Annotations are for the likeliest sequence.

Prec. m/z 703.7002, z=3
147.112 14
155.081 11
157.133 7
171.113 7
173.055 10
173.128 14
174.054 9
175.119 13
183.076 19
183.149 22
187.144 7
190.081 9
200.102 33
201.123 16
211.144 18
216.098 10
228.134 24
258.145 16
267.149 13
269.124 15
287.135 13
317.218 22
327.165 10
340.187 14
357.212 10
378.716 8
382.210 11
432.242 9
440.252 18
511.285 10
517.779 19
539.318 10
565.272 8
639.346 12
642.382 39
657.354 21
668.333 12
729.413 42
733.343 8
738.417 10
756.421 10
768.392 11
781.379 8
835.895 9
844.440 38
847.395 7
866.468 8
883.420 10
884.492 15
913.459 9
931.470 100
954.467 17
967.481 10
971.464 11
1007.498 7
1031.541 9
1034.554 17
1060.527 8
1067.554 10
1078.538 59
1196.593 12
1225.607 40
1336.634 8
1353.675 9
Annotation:
* 147.112 = y1
* 317.218 = y3
* 432.242 = y4
* 642.382 = y6
* 729.413 = y7
* 844.440 = y8
* 931.470 = y9
* 1078.538 = y10
* 1225.607 = y11
* 1353.675 = y12
* 200.102 = b2
* 287.135 = b3
* 657.354 = b7
* 756.421 = b8
* 1031.541 = b10
* 913.459 = y9-H2O
* 1060.527 = y10-H2O
* 1336.634 = y12-NH3
* 668.333 = y12-H2O++
* 183.076 = b2-NH3
* 269.124 = b3-H2O
* 382.210 = b4-H2O
* 639.346 = b7-H2O
* 738.417 = b8-H2O
* 866.468 = b9-H2O
* 171.113 = int(GL)
* 173.055 = int(DG)
* 173.128 = int(SI-CO)
* 183.149 = int(PL-CO)
* 201.123 = int(SI)
* 211.144 = int(PL)
* 216.098 = int(QS)
* 228.134 = int(VQ)
* 258.145 = int(ISG)
* 357.212 = int(SGLV)
Likeliest peptide: AQSISGLVQFFSDSPLDGLK - high, 99%
Elemental formula: C95H149N23O31
Bonds covered: 13 of 19
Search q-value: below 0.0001

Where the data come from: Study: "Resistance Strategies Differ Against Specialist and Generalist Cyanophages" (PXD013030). Sample details: organism: Synechococcus; treatment: uninfected. The protein sample was treated with trypsin for digestion. Instrument used: Q Exactive. Fragmentation used: HCD.